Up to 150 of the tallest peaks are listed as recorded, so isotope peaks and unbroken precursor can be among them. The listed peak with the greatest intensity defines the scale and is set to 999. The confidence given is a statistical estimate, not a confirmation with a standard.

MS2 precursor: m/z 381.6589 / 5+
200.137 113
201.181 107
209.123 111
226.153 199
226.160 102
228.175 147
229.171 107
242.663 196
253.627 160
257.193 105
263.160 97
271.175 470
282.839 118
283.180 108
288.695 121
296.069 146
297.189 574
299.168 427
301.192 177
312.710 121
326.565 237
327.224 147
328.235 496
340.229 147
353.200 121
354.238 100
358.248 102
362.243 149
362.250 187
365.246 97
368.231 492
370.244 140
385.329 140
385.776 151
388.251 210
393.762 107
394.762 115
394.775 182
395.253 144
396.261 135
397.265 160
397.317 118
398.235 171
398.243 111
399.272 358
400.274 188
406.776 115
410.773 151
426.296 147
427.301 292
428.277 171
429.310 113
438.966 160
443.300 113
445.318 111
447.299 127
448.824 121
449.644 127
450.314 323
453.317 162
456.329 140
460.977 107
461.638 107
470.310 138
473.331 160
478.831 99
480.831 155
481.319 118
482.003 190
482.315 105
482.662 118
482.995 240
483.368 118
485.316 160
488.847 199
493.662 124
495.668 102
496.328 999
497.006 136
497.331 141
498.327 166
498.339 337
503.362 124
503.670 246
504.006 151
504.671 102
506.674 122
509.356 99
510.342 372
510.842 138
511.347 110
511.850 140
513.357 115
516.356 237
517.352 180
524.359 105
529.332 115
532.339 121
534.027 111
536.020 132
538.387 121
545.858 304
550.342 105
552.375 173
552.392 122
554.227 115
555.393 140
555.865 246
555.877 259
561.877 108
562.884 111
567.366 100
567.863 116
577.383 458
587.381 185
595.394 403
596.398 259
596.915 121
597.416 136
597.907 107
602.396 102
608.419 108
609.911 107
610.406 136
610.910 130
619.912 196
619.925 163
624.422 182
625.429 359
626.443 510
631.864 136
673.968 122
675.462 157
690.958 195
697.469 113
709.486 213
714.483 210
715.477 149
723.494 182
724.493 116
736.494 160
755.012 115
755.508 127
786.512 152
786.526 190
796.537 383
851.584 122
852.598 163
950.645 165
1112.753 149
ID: AVKPKAAKPKVAKAKKVAA [0.99]
Modified residues: none; Molecular formula: C88H162N26O20; Share of listed intensity explained: 19%; Protein match: Histone H1.2 (H1-2, P15864); Protein positions: 191-209
Annotated peaks: 388.25 = y4 | 516.36 = y5 | 587.38 = y6 | 715.48 = y7 | 358.25 = y7^2 | 786.53 = y8 | 393.76 = y8^2 | 443.30 = y9^2 | 555.88 = y11^2 | 619.93 = y12^2 | 690.96 = y14^2 | 460.98 = y14^3 | 755.01 = y15^2 | 503.67 = y15^3 | 536.02 = y16^3 | 524.36 = b5 | 595.39 = b6 | 510.34 = b10^2 | 397.27 = b12^3 | 370.24 = y4-18 | 577.38 = b6-18 | 504.01 = y15^3+i | 510.84 = b10^2+i | 511.35 = b10^2+2i | 511.85 = b10^2+3i | 596.40 = b6+i | 755.51 = y15^2+i

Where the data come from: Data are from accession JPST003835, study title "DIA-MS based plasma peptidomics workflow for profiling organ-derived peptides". Taxonomy: Mus musculus. Conditions of this sample: material: plasma; extract: endogenous peptide extract. No digest: the peptides were measured without adding a protease. Measurements were performed with timsTOF HT as the instrument.